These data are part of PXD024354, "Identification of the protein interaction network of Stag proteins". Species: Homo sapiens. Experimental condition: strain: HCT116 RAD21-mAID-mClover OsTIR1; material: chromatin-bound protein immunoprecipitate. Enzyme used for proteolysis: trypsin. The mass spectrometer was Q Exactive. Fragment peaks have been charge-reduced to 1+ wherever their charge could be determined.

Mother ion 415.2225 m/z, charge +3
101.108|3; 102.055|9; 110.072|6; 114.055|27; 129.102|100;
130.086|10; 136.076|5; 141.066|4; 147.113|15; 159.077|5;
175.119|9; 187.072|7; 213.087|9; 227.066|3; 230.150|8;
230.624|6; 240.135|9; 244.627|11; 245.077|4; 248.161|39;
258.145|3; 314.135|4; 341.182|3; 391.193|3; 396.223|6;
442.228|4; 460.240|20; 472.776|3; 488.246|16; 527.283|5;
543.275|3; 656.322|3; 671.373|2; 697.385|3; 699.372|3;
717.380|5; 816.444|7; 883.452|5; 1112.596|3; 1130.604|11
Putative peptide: (ac)-AGEKVEKPDTK, probability 0.99
Modifications: acetylation on the N-terminus; Formula: C53H90N14O20; Monoisotopic mass: 1242.6456 Da; Error: +0.1 ppm; Bond coverage: 8 of 10; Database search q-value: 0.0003; Protein's organism: Homo sapiens; Observed mass: 1242.646 Da
Ions assigned: 101.108 [immonium K], 102.055 [immonium E], 114.055 [b1], 129.102 [y1-H2O], 130.086 [y1-NH3], 147.113 [y1], 159.077 [internal GE-CO], 187.072 [internal GE], 213.087 [internal PD], 230.150 [y2-H2O], 230.624 [y4++], 240.135 [internal EK-H2O], 248.161 [y2], 258.145 [internal EK], 314.135 [internal PDT], 341.182 [internal KPD], 442.228 [y4-H2O], 460.240 [y4], 472.776 [y8++], 527.283 [b5], 656.322 [b6], 699.372 [y6-H2O], 717.380 [y6], 816.444 [y7], 1112.596 [y10-H2O], 1130.604 [y10]